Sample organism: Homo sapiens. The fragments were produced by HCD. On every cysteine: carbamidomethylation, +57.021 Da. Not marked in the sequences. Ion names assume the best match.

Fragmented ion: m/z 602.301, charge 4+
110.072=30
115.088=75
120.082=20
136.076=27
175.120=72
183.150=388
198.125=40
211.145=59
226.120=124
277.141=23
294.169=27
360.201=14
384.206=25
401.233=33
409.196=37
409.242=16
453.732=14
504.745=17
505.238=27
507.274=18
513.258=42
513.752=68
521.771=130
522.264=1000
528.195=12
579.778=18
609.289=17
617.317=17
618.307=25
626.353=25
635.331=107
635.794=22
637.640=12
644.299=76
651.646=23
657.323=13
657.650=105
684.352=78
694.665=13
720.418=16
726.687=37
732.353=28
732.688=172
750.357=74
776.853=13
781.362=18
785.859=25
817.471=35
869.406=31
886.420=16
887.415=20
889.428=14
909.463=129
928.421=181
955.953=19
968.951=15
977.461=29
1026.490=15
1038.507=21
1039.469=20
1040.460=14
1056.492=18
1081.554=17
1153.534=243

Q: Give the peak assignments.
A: Imm-H at 110.072 | Imm-F at 120.082 | y1 at 175.120 | a2 at 183.150 | internal PQ-CO at 198.125 | b2 at 211.145 | internal PQ at 226.120 | internal HR at 294.169 | y3 at 360.201 | internal PFR at 401.233 | internal DHR at 409.196 | y7 2+ at 453.732 | y4 at 507.274 | y8-NH3 2+ at 513.752 | y8 2+ at 522.264 | internal PADED at 528.195 | y9 2+ at 579.778 | y5-NH3 at 618.307 | y5 at 635.331 | y10 2+ at 644.299 | y16 3+ at 657.650 | internal PFRPAD at 684.352 | y18 3+ at 732.688 | y6 at 750.357 | y13-H2O 2+ at 776.853 | y13 2+ at 785.859 | y7-NH3 at 889.428 | y16-NH3 2+ at 977.461 | y8-NH3 at 1026.490

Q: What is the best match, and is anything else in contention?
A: PIPQPFRPADEDHRN(+0.98)QFGQR
Confidence in the match: 98%
Alternatives: none found

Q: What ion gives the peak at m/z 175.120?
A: The peak at m/z 175.120 belongs to y1, i.e. the last residue (R), charge 1+.